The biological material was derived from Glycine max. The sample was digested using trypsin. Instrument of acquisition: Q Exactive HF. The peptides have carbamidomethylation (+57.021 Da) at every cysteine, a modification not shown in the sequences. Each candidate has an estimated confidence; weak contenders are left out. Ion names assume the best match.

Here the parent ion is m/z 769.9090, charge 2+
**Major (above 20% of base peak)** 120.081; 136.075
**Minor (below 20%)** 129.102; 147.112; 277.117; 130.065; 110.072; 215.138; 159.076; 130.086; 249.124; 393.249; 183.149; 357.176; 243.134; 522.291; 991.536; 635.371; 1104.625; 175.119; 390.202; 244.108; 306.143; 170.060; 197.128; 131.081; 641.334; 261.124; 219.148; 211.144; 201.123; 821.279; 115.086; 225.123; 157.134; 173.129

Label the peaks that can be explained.
120.081 = imm. F; 129.102 = y1-H2O; 130.086 = y1-NH3; 131.081 = a2; 147.112 = y1; 159.076 = b2; 215.138 = internal-EL-CO; 225.123 = internal-EL-H2O; 243.134 = internal-EL; 249.124 = internal-FE-CO; 277.117 = internal-FE; 306.143 = b3; 357.176 = internal-LDQ; 390.202 = internal-FEL; 393.249 = y3; 522.291 = y4; 635.371 = y5; 991.536 = y8; 1104.625 = y9

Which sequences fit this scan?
{"SAFELDQIIEFVK": 0.99}

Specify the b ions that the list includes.
b2 and b3.